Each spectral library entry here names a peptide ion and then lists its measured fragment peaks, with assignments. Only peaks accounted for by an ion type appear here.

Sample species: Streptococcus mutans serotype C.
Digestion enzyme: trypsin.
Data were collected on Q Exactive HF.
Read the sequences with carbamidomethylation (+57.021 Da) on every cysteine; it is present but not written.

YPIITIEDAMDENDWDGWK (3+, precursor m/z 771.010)
1164.441 : 73 [y9]
1016.524 : 21 [b9]
945.495 : 97 [b8]
920.388 : 32 [y7]
806.335 : 24 [y6]
691.315 : 71 [y5]
683.409 : 23 [b6-18]
570.325 : 21 [b5-18]
505.240 : 100 [y4]
487.294 : 18 [b4]
390.214 : 68 [y3]
374.207 : 21 [b3]
324.227 : 22 [int. PII]
245.077 : 16 [int. ED]
211.143 : 24 [int. PI]
183.148 : 28 [int. PI-28]
159.092 : 67 [Imm-W]
Match probability: 0.99

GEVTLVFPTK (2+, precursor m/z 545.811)
904.539 : 15 [y8]
805.479 : 48 [y7]
704.431 : 32 [y6]
591.349 : 33 [y5]
492.282 : 46 [y4]
387.184 : 10 [b4]
369.178 : 5 [b4-18]
345.212 : 99 [y3]
327.203 : 5 [y3-18]
314.206 : 19 [int. VTL]
296.196 : 10 [int. VTL-18]
286.140 : 13 [b3]
258.146 : 6 [a3]
248.160 : 16 [y2]
245.128 : 4 [int. FP]
230.150 : 4 [y2-18]
215.138 : 19 [int. TL]
201.123 : 25 [int. VT]
199.107 : 10 [int. PT]
197.129 : 6 [int. TL-18]
187.145 : 12 [int. TL-28]
187.071 : 72 [b2]
183.112 : 9 [int. VT-18]
173.129 : 13 [int. VT-28]
171.112 : 6 [int. PT-28]
159.077 : 38 [a2]
147.113 : 28 [y1]
130.087 : 12 [y1-17]
129.102 : 46 [y1-18]
120.081 : 21 [Imm-F]
102.056 : 17 [Imm-E]
86.097 : 100 [Imm-L/I]
84.081 : 36 [Imm-K-17]
84.045 : 19 [Imm-E-18]
Match probability: 0.99

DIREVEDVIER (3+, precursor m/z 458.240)
956.454 : 9 [b8]
857.403 : 60 [b7]
742.375 : 28 [b6]
631.342 : 40 [y5]
613.329 : 31 [b5]
516.312 : 29 [y4]
514.265 : 40 [b4]
417.244 : 100 [y3]
385.221 : 7 [b3]
304.161 : 41 [y2]
229.119 : 11 [b2]
201.123 : 59 [a2]
175.119 : 71 [y1]
112.087 : 6 [Imm-R-17]
102.055 : 28 [Imm-E]
Match probability: 0.99